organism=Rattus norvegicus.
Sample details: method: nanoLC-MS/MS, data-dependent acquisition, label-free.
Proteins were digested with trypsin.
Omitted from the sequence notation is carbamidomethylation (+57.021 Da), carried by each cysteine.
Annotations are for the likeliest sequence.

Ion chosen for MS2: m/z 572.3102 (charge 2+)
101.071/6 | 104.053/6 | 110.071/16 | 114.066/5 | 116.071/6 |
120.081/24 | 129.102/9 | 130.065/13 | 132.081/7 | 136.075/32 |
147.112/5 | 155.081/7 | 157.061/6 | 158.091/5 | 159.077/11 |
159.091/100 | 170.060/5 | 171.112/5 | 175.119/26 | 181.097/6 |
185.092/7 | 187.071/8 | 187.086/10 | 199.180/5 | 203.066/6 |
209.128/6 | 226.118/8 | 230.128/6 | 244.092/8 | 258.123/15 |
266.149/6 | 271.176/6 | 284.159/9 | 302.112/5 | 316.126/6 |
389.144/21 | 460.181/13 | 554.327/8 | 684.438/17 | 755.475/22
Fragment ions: 158.091 y1-NH3, 159.091 imm W, 175.119 y1, 185.092 internal-PS, 203.066 b2, 230.128 internal-WA-CO, 258.123 internal-WA, 266.149 internal-PSV-H2O, 271.176 y2-NH3, 284.159 internal-PSV, 302.112 internal-DW, 389.144 b3, 460.181 b4, 554.327 y5-NH3, 684.438 y6, 755.475 y7
Candidate: SDWAIPSVIR [fair, 70%]
Measured neutral mass: 1142.606 Da